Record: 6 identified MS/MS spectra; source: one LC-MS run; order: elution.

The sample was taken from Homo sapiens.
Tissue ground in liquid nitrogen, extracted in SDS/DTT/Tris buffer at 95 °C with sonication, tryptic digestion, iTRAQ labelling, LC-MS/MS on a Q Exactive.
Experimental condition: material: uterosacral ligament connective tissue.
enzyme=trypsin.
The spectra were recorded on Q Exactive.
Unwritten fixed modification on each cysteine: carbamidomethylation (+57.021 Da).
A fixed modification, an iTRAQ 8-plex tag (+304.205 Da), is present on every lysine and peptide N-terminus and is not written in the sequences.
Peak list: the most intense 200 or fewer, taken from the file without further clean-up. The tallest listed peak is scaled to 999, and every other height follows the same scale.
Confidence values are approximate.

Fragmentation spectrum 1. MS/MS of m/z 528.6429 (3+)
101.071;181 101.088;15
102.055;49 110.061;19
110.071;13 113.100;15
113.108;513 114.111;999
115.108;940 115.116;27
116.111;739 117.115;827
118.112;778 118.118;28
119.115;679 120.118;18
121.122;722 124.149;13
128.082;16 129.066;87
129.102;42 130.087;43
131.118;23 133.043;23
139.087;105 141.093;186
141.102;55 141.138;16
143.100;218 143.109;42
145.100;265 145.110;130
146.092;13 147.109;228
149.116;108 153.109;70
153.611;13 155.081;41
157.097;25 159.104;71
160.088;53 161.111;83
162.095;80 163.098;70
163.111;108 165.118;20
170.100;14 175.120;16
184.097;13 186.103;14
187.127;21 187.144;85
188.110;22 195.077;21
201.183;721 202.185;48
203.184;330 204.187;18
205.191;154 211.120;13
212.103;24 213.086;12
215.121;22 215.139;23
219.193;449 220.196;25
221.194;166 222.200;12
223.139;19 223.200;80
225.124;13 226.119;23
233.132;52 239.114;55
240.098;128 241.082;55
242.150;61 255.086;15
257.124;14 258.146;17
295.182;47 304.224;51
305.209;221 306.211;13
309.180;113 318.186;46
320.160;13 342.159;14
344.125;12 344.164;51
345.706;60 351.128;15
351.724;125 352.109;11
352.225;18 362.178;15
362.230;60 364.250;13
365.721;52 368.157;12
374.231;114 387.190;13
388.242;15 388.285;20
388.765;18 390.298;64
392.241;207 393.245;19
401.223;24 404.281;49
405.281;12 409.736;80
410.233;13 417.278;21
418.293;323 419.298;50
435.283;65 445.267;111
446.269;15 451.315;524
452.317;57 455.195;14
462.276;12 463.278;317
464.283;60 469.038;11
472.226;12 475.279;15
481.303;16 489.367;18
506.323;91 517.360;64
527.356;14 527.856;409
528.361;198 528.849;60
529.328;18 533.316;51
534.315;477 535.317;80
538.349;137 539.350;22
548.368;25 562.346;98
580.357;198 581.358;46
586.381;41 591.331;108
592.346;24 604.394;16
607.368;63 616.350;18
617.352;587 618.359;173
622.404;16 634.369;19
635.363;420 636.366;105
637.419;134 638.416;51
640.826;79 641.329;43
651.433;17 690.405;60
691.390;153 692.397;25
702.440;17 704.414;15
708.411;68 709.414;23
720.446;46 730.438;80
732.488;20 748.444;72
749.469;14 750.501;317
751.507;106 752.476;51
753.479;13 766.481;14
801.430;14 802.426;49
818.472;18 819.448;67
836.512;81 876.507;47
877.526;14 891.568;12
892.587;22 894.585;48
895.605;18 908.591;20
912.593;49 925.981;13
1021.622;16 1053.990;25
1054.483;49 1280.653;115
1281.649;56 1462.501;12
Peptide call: SAATLQQEK
Chance of being right: 0.99
Residues whose order the peaks leave open: none
Ions assigned: 451.32 -> y1; 580.36 -> y2; 708.41 -> y3; 475.28 -> y5^2; 392.24 -> b1; 463.28 -> b2; 534.32 -> b3; 635.36 -> b4; 748.44 -> b5; 876.51 -> b6; 562.35 -> y2-18; 690.41 -> y3-18; 691.39 -> y3-17; 345.71 -> y3-18^2; 819.45 -> y4-17; 409.74 -> y4-18^2; 445.27 -> b2-18; 617.35 -> b4-18; 730.44 -> b5-18; 364.25 -> a1; 435.28 -> a2; 506.32 -> a3; 607.37 -> a4; 720.45 -> a5; 101.07 -> imm(Q); 102.06 -> imm(E); 305.21 -> cleaved tag; 113.11 -> reporter; 114.11 -> reporter; 115.11 -> reporter; 115.12 -> reporter; 116.11 -> reporter; 117.12 -> reporter; 118.11 -> reporter; 118.12 -> reporter; 119.12 -> reporter; 120.12 -> reporter; 121.12 -> reporter; 306.21 -> cleaved tag M+1; 393.25 -> b1 M+1; 410.23 -> y4-18^2 M+1; 446.27 -> b2-18 M+1; 452.32 -> y1 M+1; 464.28 -> b2 M+1; 535.32 -> b3 M+1; 581.36 -> y2 M+1; 618.36 -> b4-18 M+1; 636.37 -> b4 M+1; 692.40 -> y3-17 M+1; 709.41 -> y3 M+1

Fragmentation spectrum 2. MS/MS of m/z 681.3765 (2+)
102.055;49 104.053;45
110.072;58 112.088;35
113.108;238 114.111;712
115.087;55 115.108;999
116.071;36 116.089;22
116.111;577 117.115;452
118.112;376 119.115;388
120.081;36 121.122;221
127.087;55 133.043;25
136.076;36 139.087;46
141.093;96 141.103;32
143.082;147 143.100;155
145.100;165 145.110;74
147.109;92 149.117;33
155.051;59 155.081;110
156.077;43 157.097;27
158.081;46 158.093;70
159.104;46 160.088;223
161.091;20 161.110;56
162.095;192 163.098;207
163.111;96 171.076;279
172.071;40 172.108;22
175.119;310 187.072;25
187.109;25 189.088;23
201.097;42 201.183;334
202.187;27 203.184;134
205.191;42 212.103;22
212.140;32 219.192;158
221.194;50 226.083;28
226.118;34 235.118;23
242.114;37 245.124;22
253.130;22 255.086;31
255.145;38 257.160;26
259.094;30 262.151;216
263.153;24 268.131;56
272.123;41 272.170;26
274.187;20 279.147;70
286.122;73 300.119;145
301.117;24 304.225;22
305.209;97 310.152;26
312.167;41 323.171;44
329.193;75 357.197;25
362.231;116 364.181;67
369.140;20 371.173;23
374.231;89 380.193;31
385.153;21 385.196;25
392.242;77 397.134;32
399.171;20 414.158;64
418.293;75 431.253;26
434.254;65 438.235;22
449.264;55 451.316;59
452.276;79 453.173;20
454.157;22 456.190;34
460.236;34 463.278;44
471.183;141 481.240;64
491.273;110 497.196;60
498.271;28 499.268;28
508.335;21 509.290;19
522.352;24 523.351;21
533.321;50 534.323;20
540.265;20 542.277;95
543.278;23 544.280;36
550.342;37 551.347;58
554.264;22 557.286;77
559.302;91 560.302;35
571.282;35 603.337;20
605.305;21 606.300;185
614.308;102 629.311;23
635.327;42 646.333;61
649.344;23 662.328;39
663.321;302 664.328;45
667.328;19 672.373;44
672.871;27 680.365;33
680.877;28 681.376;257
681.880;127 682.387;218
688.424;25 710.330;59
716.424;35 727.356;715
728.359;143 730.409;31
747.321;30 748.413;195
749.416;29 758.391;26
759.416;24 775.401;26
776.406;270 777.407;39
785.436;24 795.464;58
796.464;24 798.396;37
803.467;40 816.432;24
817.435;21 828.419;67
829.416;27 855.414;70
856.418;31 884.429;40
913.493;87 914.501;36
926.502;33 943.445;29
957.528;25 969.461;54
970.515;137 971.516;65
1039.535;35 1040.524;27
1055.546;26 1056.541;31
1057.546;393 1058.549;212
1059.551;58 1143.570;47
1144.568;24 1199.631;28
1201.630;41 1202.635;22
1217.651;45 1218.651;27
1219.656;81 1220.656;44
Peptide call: SGPGIWRER
Chance of being right: 0.90
Residues whose order the peaks leave open: P3-G4, W6-E8
Ions assigned: 175.12 -> y1; 646.33 -> y4; 759.42 -> y5; 913.49 -> y7; 970.52 -> y8; 392.24 -> b1; 449.26 -> b2; 603.34 -> b4; 716.42 -> b5; 158.09 -> y1-17; 629.31 -> y4-17; 431.25 -> b2-18; 688.42 -> a5; 672.37 -> parent-18^2; 681.38 -> parent^2; 102.06 -> imm(E); 112.09 -> imm(R-17); 305.21 -> cleaved tag; 113.11 -> reporter; 114.11 -> reporter; 115.11 -> reporter; 116.11 -> reporter; 117.12 -> reporter; 118.11 -> reporter; 119.12 -> reporter; 121.12 -> reporter; 672.87 -> parent-18^2 M+1; 681.88 -> parent^2 M+1; 914.50 -> y7 M+1; 971.52 -> y8 M+1

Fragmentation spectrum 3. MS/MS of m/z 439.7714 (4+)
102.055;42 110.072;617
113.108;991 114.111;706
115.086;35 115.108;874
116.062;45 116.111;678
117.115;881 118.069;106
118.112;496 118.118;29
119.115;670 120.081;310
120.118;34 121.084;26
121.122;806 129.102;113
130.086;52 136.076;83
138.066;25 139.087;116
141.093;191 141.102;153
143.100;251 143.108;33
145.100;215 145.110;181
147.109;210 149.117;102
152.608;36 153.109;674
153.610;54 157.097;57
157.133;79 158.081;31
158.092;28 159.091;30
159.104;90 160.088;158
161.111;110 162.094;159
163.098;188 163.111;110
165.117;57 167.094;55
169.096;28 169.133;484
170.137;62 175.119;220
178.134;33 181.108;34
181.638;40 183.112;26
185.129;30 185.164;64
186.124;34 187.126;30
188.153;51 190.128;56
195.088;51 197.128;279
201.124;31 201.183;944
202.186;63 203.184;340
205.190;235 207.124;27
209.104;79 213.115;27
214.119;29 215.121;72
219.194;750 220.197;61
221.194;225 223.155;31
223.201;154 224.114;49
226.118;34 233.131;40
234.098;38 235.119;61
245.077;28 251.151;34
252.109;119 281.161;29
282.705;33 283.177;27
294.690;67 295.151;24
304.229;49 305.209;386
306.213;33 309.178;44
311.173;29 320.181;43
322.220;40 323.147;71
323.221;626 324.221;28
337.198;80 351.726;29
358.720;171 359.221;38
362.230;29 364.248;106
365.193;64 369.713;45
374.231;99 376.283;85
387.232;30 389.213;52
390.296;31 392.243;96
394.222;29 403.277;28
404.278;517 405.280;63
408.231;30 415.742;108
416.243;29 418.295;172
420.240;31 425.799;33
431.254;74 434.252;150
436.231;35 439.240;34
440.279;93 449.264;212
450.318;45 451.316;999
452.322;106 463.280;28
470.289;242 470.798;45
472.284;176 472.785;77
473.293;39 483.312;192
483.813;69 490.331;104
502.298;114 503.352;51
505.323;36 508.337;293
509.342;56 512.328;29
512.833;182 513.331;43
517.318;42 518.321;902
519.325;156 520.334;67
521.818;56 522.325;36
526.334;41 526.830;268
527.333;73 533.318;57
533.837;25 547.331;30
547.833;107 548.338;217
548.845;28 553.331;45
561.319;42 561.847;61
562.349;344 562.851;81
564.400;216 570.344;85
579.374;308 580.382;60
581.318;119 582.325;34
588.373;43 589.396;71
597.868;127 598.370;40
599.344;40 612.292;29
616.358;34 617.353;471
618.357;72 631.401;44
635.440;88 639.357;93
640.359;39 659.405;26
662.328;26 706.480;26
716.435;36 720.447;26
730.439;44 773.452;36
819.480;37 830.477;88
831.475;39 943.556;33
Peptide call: VNVPVIGGHAGK
Chance of being right: 0.99
Residues whose order the peaks leave open: none
Ions assigned: 451.32 -> y1; 508.34 -> y2; 579.37 -> y3; 716.44 -> y4; 358.72 -> y4^2; 773.45 -> y5; 387.23 -> y5^2; 830.48 -> y6; 415.74 -> y6^2; 943.56 -> y7; 472.28 -> y7^2; 521.82 -> y8^2; 570.34 -> y9^2; 404.28 -> b1; 518.32 -> b2; 562.35 -> y3-17; 616.36 -> b10-17^2; 376.28 -> a1; 490.33 -> a2; 589.40 -> a3; 252.11 -> int. GGH; 323.15 -> int. GGHA; 365.19 -> int. IGGH; 110.07 -> imm(H); 305.21 -> cleaved tag; 113.11 -> reporter; 114.11 -> reporter; 115.11 -> reporter; 116.11 -> reporter; 117.12 -> reporter; 118.11 -> reporter; 118.12 -> reporter; 119.12 -> reporter; 120.12 -> reporter; 121.12 -> reporter; 306.21 -> cleaved tag M+1; 359.22 -> y4^2 M+1; 405.28 -> b1 M+1; 416.24 -> y6^2 M+1; 452.32 -> y1 M+1; 472.79 -> y7^2 M+1; 509.34 -> y2 M+1; 519.33 -> b2 M+1; 580.38 -> y3 M+1; 831.48 -> y6 M+1

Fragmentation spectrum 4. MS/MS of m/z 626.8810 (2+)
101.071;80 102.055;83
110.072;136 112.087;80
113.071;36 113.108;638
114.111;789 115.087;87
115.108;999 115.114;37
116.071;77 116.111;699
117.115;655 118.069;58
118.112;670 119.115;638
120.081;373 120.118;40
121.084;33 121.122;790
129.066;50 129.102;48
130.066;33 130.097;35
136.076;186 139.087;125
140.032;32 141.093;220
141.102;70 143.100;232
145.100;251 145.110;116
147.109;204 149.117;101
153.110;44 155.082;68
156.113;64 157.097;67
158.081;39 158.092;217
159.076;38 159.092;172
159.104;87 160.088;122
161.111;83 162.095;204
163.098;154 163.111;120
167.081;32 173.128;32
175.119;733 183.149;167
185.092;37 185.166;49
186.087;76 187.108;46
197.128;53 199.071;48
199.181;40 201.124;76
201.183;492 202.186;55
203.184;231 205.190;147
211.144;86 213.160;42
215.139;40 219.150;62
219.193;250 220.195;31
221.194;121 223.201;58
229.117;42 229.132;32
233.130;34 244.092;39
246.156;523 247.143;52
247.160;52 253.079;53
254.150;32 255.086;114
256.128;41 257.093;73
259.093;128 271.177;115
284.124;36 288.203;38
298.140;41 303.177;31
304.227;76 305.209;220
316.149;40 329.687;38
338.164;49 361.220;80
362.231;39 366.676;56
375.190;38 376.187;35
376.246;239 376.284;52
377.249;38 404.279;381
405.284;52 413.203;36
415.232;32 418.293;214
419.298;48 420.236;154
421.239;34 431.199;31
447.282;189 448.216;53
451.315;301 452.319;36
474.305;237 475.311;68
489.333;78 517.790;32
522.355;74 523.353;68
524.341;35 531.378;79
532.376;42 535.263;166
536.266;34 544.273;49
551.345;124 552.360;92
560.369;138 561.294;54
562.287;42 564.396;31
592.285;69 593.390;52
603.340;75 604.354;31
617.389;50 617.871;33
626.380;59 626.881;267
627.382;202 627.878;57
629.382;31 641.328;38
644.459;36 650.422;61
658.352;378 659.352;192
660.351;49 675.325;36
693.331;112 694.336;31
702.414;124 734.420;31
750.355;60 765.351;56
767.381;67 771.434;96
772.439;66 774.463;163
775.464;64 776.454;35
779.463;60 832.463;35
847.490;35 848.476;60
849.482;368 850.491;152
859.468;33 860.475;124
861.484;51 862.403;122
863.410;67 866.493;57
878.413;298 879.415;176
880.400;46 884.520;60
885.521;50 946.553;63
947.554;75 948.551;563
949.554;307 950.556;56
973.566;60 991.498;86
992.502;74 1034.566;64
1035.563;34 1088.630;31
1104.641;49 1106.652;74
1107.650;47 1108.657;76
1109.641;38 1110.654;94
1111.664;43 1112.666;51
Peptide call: VFVESVLR
Chance of being right: 0.99
Residues whose order the peaks leave open: none
Ions assigned: 175.12 -> y1; 288.20 -> y2; 474.31 -> y4; 603.34 -> y5; 702.41 -> y6; 849.48 -> y7; 404.28 -> b1; 551.35 -> b2; 650.42 -> b3; 779.46 -> b4; 866.49 -> b5; 158.09 -> y1-17; 271.18 -> y2-17; 832.46 -> y7-17; 848.48 -> b5-18; 947.55 -> b6-18; 376.28 -> a1; 617.87 -> parent-18^2; 626.88 -> parent^2; 102.06 -> imm(E); 112.09 -> imm(R-17); 113.11 -> reporter; 114.11 -> reporter; 115.11 -> reporter; 115.11 -> reporter; 116.11 -> reporter; 117.12 -> reporter; 118.11 -> reporter; 119.12 -> reporter; 120.12 -> reporter; 121.12 -> reporter; 405.28 -> b1 M+1; 475.31 -> y4 M+1; 627.38 -> parent^2 M+1; 627.88 -> parent^2 M+2; 850.49 -> y7 M+1
Probably co-isolated: DDGTGQLLLPLSDAR, charge 3, m/z 625.67; its peaks: 246.16 -> y2; 448.22 -> y4; 535.26 -> b2; 592.29 -> b3; 658.35 -> y6; 693.33 -> b4; 750.36 -> b5; 771.43 -> y7; 878.41 -> b6; 884.52 -> y8; 991.50 -> b7

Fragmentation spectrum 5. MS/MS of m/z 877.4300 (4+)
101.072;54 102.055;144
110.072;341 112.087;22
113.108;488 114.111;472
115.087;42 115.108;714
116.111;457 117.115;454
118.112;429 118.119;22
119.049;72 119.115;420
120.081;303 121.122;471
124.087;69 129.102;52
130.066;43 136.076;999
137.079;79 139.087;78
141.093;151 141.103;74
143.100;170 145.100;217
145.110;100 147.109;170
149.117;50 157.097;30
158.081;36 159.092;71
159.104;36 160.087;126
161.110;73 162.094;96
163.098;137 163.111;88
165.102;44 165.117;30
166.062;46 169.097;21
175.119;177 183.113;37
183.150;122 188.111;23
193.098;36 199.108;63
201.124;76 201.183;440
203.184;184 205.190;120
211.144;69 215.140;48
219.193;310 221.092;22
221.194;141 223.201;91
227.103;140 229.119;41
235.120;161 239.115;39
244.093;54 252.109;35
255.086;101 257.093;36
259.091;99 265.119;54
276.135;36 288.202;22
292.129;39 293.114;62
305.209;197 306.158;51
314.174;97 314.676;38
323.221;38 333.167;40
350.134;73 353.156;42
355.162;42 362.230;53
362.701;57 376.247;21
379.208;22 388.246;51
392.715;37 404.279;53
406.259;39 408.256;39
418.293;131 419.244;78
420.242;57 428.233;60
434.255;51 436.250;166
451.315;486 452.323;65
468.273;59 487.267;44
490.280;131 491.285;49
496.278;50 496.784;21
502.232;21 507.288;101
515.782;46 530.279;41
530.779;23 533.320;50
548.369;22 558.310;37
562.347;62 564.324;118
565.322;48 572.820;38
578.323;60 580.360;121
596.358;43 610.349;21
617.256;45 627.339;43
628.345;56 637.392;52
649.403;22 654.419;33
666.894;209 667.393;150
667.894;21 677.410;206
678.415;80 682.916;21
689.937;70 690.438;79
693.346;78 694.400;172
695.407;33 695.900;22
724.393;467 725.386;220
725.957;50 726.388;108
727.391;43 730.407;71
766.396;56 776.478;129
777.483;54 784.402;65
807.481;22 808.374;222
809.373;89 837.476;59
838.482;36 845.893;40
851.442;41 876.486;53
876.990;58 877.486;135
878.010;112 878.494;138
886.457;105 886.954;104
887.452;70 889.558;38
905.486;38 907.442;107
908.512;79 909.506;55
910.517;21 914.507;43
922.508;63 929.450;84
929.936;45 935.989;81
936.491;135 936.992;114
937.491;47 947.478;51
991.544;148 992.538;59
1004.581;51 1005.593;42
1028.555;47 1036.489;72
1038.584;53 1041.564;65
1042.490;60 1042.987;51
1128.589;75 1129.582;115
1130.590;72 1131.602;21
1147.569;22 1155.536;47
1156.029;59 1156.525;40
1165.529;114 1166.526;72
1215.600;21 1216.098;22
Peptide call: MAADDVEEYMIERPEPEFQDLNEK
Chance of being right: 0.99
Residues whose order the peaks leave open: Y9-E15, P16-E17, F18-Q19
Ions assigned: 451.32 -> y1; 580.36 -> y2; 694.40 -> y3; 807.48 -> y4; 922.51 -> y5; 436.25 -> b1; 507.29 -> b2; 578.32 -> b3; 693.35 -> b4; 808.37 -> b5; 907.44 -> b6; 1036.49 -> b7; 1165.53 -> b8; 1042.49 -> b15^2; 1155.54 -> b17^2; 562.35 -> y2-18; 905.49 -> y5-17; 408.26 -> a1; 617.26 -> int. PEFQD; 101.07 -> imm(Q); 102.06 -> imm(E); 112.09 -> imm(R-17); 136.08 -> imm(Y); 305.21 -> cleaved tag; 113.11 -> reporter; 114.11 -> reporter; 115.11 -> reporter; 116.11 -> reporter; 117.12 -> reporter; 118.11 -> reporter; 118.12 -> reporter; 119.12 -> reporter; 121.12 -> reporter; 137.08 -> imm(Y) M+1; 452.32 -> y1 M+1; 695.41 -> y3 M+1; 809.37 -> b5 M+1; 1042.99 -> b15^2 M+1; 1156.03 -> b17^2 M+1; 1156.53 -> b17^2 M+2; 1166.53 -> b8 M+1

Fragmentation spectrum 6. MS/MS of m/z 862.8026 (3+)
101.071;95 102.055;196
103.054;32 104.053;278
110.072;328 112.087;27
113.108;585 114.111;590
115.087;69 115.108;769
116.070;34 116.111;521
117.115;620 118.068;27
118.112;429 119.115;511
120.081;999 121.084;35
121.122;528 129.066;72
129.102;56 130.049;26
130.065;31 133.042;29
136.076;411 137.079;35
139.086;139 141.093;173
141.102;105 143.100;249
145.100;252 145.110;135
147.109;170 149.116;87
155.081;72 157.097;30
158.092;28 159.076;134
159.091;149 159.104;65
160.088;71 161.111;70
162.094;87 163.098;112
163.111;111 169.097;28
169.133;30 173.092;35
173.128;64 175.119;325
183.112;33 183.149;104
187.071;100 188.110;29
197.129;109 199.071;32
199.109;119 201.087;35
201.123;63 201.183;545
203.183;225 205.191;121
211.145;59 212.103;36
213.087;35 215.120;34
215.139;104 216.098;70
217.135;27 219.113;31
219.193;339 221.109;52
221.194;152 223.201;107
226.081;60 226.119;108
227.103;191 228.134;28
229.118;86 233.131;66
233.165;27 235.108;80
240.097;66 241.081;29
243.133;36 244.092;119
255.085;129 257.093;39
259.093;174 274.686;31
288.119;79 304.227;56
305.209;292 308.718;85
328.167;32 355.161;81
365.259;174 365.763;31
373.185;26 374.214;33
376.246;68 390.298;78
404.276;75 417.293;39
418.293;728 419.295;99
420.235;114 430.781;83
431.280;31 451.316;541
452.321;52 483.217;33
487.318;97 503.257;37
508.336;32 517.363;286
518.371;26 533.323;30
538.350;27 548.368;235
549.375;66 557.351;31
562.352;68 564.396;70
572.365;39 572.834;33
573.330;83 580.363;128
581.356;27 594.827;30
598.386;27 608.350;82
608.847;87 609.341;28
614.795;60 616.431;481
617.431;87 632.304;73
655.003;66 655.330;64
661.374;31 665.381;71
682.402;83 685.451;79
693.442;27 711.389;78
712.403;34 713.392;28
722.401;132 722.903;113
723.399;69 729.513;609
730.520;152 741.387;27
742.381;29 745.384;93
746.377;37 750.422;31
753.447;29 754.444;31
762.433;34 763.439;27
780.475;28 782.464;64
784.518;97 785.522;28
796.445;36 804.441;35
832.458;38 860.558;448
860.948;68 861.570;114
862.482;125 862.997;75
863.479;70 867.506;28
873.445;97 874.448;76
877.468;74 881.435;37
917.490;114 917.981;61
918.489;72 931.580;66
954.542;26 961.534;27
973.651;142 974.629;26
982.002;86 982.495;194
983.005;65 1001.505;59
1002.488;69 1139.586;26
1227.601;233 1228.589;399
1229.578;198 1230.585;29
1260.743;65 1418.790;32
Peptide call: IVVLMLTGEVPEQQLEEAQR
Chance of being right: 0.99
Residues whose order the peaks leave open: T7-E9, P11-E12, A18-Q19
Ions assigned: 175.12 -> y1; 374.21 -> y3; 503.26 -> y4; 632.30 -> y5; 745.38 -> y6; 873.45 -> y7; 1001.51 -> y8; 1227.60 -> y10; 418.29 -> b1; 517.36 -> b2; 616.43 -> b3; 729.51 -> b4; 860.56 -> b5; 973.65 -> b6; 1260.74 -> b9; 158.09 -> y1-17; 390.30 -> a1; 288.12 -> int. TGE; 355.16 -> int. PEQ; 483.22 -> int. PEQQ; 101.07 -> imm(Q); 102.06 -> imm(E); 104.05 -> imm(M); 112.09 -> imm(R-17); 113.11 -> reporter; 114.11 -> reporter; 115.11 -> reporter; 116.11 -> reporter; 117.12 -> reporter; 118.11 -> reporter; 119.12 -> reporter; 121.12 -> reporter; 419.30 -> b1 M+1; 617.43 -> b3 M+1; 730.52 -> b4 M+1; 874.45 -> y7 M+1